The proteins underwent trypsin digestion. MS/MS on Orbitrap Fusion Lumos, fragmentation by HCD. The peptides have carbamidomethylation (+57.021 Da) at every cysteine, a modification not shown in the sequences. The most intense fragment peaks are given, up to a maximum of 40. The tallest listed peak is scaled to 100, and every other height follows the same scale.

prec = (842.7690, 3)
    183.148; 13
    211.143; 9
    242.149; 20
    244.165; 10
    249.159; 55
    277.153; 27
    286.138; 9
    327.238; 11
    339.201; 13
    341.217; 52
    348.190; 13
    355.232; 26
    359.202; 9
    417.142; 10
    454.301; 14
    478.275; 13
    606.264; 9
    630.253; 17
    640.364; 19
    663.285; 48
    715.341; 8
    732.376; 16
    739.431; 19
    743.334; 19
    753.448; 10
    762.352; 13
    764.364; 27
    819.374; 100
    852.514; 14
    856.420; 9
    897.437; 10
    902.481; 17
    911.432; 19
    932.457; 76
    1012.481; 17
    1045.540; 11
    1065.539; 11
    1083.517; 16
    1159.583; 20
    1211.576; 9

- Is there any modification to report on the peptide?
  Yes, this peptide carries oxidation on M13.

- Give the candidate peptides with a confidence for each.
  VAALVGEVLPDGM[+15.9949]VNIIGVGSCPSR
Est. probability: 99%

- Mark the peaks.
  y3 +PSR (359.202) | y5 +SC (606.264) | y6 +G (663.285) | y7 +V (762.352) | y8 +G (819.374) | y9 +I (932.457) | y10 +I (1045.540) | y11 +N (1159.583) | b3 +VAA (242.149) | b4 +L (355.232) | b5 +V (454.301) | b7 +GE (640.364) | b8 +V (739.431) | b9 +L (852.514) | a4 (327.238) | int. LP-CO (183.148) | int. LP (211.143) | int. VGE (286.138) | int. NII (341.217) | int. PDGM[+15.9949] (417.142) | int. PDGM[+15.9949]VN (630.253)

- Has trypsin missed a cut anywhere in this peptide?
  There are none.

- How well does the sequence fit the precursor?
  theoretical_mz=842.7733; error=-5.1 ppm.